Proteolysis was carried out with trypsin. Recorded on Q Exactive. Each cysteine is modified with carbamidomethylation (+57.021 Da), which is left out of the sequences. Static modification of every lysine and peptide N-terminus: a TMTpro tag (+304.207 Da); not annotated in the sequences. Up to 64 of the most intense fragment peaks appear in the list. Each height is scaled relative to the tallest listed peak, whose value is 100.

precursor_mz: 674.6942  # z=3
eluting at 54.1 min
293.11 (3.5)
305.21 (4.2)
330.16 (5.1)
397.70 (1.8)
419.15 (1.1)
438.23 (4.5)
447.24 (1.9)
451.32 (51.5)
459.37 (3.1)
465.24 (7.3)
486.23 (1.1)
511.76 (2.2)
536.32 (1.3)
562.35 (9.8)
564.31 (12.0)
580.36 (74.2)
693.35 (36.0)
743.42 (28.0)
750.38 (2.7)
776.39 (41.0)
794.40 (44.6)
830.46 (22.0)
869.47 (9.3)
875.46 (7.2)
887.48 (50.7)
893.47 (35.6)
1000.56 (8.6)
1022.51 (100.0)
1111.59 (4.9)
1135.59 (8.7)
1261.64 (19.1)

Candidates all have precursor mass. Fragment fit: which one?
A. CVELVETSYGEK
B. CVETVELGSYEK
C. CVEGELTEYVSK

B (CVETVELGSYEK).

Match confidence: 0.99
Annotated peaks: b6 at 1022.51, y2 at 580.36, y1 at 451.32, y5 at 887.48, b4 at 794.40, b4-H2O at 776.39, b3 at 693.35, b5 at 893.47, y3 at 743.42, y4 at 830.46, b9-H2O at 1261.64, b2 at 564.31, y2-H2O at 562.35, y5-H2O at 869.47, b7 at 1135.59, y6 at 1000.56, b1 at 465.24, b5-H2O at 875.46, internal VET at 330.16, y7-H2O at 1111.59, tag ion at 305.21, internal YE at 293.11, a2 at 536.32